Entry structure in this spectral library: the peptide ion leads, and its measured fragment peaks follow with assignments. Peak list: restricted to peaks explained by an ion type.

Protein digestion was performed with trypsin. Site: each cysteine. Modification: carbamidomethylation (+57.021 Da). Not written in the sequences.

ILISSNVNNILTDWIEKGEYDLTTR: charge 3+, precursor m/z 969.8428
[136.0752,33] <imm Y>
[159.0910,10] <imm W>
[175.1182,18] <y1>
[199.1797,72] <a2>
[201.1225,20] <internal IS>
[227.1744,100] <b2>
[228.1333,25] <internal NI>
[243.1329,19] <internal IE>
[341.2163,10] <internal NIL>
[342.1756,10] <internal NNI>
[490.2969,18] <y4>
[863.9102,11] <y14^2>
[920.4550,25] <y15^2>
[954.4469,37] <y8>
[1034.0209,14] <y17^2>
[1082.5386,21] <y9>
[1091.0398,37] <y18^2>
[1140.5792,11] <y19^2>
[1197.6001,16] <y20^2>
[1211.5823,21] <y10>
[1232.6029,10] <y21-NH3^2>
[1241.1096,19] <y21^2>
[1284.6250,40] <y22^2>
[1324.6685,14] <y11>
[1341.1671,19] <y23^2>
[1510.7452,15] <y12>
[1726.8142,10] <y14>
[1839.8920,11] <y15>
Confidence: high, 99%

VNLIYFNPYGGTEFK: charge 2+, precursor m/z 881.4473
[120.0810,20] <imm F>
[129.1022,28] <y1-H2O>
[130.0863,5] <y1-NH3>
[136.0755,31] <imm Y>
[147.1126,14] <y1>
[186.1236,5] <a2>
[197.0917,6] <b2-NH3>
[200.1391,12] <internal NL-CO>
[214.1184,100] <b2>
[228.1340,9] <internal NL>
[294.1809,5] <y2>
[318.1472,5] <internal PYG>
[327.2022,67] <b3>
[341.2184,6] <internal NLI>
[425.1805,4] <internal YFN>
[581.2921,8] <y5>
[638.3141,20] <y6>
[847.4402,7] <b7-NH3>
[898.4294,60] <y8>
[995.4413,4] <y9-NH3>
[1012.4691,19] <y9>
[1159.5396,33] <y10>
[1322.6035,60] <y11>
[1435.6788,13] <y12>
Confidence: high, 99%

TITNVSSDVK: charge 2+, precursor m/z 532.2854
[129.1021,7] <y1-H2O>
[130.0860,3] <y1-NH3>
[147.1126,7] <y1>
[186.1236,2] <internal NV-CO>
[187.1439,100] <a2>
[214.1180,2] <internal NV>
[215.1027,2] <internal DV>
[215.1387,19] <b2>
[216.0975,11] <internal TN>
[246.1808,14] <y2>
[290.0980,3] <internal SSD>
[315.1652,4] <internal TNV>
[316.1863,2] <b3>
[361.2070,4] <y3>
[389.1653,4] <internal VSSD>
[402.1986,2] <internal TNVS>
[412.2177,2] <b4-H2O>
[448.2389,5] <y4>
[535.2713,17] <y5>
[634.3387,10] <y6>
[731.3555,2] <y7-NH3>
[748.3815,10] <y7>
[831.4222,3] <y8-H2O>
[832.4101,2] <y8-NH3>
[849.4293,53] <y8>
Confidence: high, 99%

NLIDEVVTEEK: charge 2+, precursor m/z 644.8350
[129.1021,3] <y1-H2O>
[130.0860,2] <y1-NH3>
[147.1123,3] <y1>
[183.1123,17] <internal VT-H2O>
[199.1799,5] <internal LI-CO>
[200.1387,100] <a2>
[201.1227,5] <internal VT>
[211.1070,2] <b2-NH3>
[227.1748,2] <internal LI>
[228.1335,37] <b2>
[229.1175,4] <internal ID>
[231.0968,2] <internal TE>
[245.0760,5] <internal DE>
[258.1443,5] <y2-H2O>
[276.1545,8] <y2>
[323.2065,3] <b3-H2O>
[324.1909,3] <b3-NH3>
[341.2171,17] <b3>
[344.1438,8] <internal DEV>
[358.1598,5] <internal IDE>
[360.1388,2] <internal TEE>
[387.1856,6] <y3-H2O>
[405.1954,5] <y3>
[429.2339,2] <internal EVVT>
[443.2122,5] <internal DEVV>
[457.2271,5] <internal IDEV>
[459.2067,2] <internal VTEE>
[488.2342,2] <y4-H2O>
[506.2438,25] <y4>
[587.3016,2] <y5-H2O>
[605.3118,18] <y5>
[704.3795,12] <y6>
[815.4114,3] <y7-H2O>
[833.4212,13] <y7>
[930.4360,3] <y8-H2O>
[948.4480,47] <y8>
[1043.5187,3] <y9-H2O>
[1061.5321,46] <y9>
Confidence: high, 99%

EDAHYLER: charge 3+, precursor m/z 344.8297
[102.0552,9] <a1>
[110.0714,77] <imm H>
[136.0755,44] <imm Y>
[158.0922,6] <y1-NH3>
[175.1186,54] <y1>
[181.1079,14] <internal AH-CO>
[209.1029,34] <internal AH>
[227.0656,6] <b2-H2O>
[273.1340,8] <internal HY-CO>
[286.1506,16] <y2-H2O>
[287.1349,7] <y2-NH3>
[301.1285,5] <internal HY>
[304.1608,57] <y2>
[324.1291,13] <internal DAH>
[350.1811,5] <y5-H2O^2>
[359.1867,60] <y5^2>
[372.1651,6] <internal AHY>
[394.7053,18] <y6^2>
[417.2446,44] <y3>
[435.1616,34] <b4-H2O>
[452.2179,16] <y7^2>
[580.3075,100] <y4>
[598.2247,8] <b5-H2O>
[717.3643,9] <y5>
Confidence: high, 99%